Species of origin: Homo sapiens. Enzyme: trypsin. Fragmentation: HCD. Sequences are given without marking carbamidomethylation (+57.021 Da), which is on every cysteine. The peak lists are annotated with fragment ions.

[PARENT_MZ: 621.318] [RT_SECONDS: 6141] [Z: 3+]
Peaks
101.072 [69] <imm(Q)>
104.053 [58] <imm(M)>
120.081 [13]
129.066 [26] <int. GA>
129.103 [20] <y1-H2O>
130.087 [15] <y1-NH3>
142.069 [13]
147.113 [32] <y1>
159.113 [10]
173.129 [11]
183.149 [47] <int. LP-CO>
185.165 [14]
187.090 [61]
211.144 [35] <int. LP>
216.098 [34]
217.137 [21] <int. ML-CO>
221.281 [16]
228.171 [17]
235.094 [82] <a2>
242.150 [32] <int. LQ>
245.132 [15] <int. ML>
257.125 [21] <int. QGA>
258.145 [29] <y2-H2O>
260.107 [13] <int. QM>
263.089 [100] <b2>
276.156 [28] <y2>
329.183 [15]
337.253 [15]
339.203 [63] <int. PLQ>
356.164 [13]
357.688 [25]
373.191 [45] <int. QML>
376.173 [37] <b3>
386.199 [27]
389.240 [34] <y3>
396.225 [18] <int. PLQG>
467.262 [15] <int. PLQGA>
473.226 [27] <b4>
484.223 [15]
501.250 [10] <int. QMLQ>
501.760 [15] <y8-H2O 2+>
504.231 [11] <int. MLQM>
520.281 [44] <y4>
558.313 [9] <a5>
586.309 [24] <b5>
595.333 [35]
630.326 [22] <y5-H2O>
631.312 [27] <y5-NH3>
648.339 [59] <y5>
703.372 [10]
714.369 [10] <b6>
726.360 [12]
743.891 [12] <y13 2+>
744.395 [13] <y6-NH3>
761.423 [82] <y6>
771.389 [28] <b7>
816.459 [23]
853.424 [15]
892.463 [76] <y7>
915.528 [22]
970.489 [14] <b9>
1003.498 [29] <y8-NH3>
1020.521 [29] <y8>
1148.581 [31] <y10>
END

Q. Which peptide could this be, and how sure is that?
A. MMLPLQGAQMLQMLEK, confident, 99%